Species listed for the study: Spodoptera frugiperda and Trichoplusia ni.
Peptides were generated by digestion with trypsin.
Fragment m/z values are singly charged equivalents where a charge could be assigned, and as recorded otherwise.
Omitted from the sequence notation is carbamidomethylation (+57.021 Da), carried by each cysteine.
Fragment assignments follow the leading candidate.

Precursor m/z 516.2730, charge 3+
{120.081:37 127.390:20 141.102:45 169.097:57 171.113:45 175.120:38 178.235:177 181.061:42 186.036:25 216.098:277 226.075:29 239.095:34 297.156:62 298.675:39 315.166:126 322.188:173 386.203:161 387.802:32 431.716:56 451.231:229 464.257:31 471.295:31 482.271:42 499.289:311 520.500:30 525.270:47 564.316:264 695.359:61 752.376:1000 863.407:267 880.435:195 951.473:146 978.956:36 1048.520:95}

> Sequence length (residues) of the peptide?
14 residues long.

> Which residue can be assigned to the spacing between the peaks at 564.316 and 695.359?
The separation is 131.043, consistent with methionine (M) at residue mass 131.040.

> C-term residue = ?
Arginine, written R.

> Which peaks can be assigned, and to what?
175.12 y1 +R; 322.19 y2 +F; 451.23 y3 +E; 564.32 y4 +I; 695.36 y5 +M; 752.38 y6 +G; 880.44 y7 +Q; 951.47 y8 +A; 1048.52 y9 +P; 216.10 b2 +SQ; 315.17 b3 +V; 386.20 b4 +A; 499.29 b5 +L; 863.41 y7-NH3; 431.72 y7-H2O++; 297.16 b3-H2O; 471.30 a5; 141.10 int PA-CO; 169.10 int PA; 171.11 int VA; 120.08 Imm-F

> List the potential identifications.
SQVALPAQGMIEFR [firm]

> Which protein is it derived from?
Transcriptional activator protein Pur-beta isoform X1 (LOC126911564, A0A9R0DXP0, Spodoptera frugiperda), residues 156 to 169 (not unique: other genes encoding it, 2).